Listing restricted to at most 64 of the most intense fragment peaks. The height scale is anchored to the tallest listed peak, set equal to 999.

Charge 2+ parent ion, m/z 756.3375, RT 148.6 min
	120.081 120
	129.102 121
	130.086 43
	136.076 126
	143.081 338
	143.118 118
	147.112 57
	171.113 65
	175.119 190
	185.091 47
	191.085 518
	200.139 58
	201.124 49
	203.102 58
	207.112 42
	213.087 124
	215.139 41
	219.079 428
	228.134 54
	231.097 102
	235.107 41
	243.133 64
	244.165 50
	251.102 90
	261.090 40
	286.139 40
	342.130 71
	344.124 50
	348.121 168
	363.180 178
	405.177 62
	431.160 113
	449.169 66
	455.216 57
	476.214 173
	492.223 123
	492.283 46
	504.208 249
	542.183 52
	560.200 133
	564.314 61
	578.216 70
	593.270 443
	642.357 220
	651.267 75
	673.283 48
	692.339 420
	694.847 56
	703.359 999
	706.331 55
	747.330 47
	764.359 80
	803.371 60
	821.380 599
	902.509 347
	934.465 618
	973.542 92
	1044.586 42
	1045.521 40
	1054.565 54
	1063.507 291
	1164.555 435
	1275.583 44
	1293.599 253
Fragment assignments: y1 +R = 175.119, y3 +GM = 363.180, y4 +E = 492.223, y5 +T = 593.270, y6 +V = 692.339, y7 +E = 821.380, y8 +L = 934.465, y9 +E = 1063.507, y10 +T = 1164.555, y11 +E = 1293.599, b2 +SM = 219.079, b3 +E = 348.121, b4 +T = 449.169, b5 +E = 578.216, y7-H2O = 803.371, y11-H2O = 1275.583, b4-H2O = 431.160, b5-H2O = 560.200, b6-H2O = 673.283, a2 = 191.085, p-H2O 2+ = 747.330, VT internal = 201.124, ET-CO internal = 203.102, ET-H2O internal = 213.087, EL-CO internal = 215.139, ET internal = 231.097, EL internal = 243.133, ME internal = 261.090
First choice: SMETELEVTEGMR 0.99
Modified residues: none
Theoretical neutral mass: 1510.6643 Da
Precursor mass error: -2.6 ppm
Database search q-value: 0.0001
Order not fixed by the main ion series: S1-M2, G11-M12

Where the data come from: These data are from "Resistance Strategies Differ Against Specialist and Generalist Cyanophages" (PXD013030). Experimental condition: organism: Synechococcus; treatment: cyanophage infection. Protease: trypsin. Spectra from Q Exactive, fragmentation method HCD.